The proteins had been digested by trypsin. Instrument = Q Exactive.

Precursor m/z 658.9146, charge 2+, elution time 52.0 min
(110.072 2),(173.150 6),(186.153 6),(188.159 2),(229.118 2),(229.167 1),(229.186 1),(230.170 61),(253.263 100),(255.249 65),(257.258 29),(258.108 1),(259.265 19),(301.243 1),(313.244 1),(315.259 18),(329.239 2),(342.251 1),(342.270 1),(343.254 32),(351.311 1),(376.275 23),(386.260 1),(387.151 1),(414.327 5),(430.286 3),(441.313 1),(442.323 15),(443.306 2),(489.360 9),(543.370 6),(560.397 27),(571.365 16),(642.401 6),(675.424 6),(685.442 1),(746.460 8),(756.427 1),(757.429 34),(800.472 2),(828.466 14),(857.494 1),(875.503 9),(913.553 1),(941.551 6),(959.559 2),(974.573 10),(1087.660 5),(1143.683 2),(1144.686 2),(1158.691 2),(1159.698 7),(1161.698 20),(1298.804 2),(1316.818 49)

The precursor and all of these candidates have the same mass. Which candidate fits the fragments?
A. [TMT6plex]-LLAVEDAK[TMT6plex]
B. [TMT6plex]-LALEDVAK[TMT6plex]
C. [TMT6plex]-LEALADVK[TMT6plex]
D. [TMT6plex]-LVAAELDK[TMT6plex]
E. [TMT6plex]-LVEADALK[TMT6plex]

Candidate E. b and y ions matched in the spectrum: 4 for A, 4 for B, 4 for C, 6 for D and 14 for E.

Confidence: very strong, 99%
Fragment matches: 230.170 (whole tag), 258.108 (int ADA), 315.259 (a1+), 343.254 (b1+), 376.275 (y1+), 387.151 (int EADA), 414.327 (a2+), 442.323 (b2+), 489.360 (y2+), 543.370 (a3+), 560.397 (y3+), 571.365 (b3+), 642.401 (b4+), 675.424 (y4+), 746.460 (y5+), 757.429 (b5+), 800.472 (a6+), 828.466 (b6+), 857.494 (y6-H2O+), 875.503 (y6+), 913.553 (a7+), 941.551 (b7+), 974.573 (y7+), 1316.818 (prec+)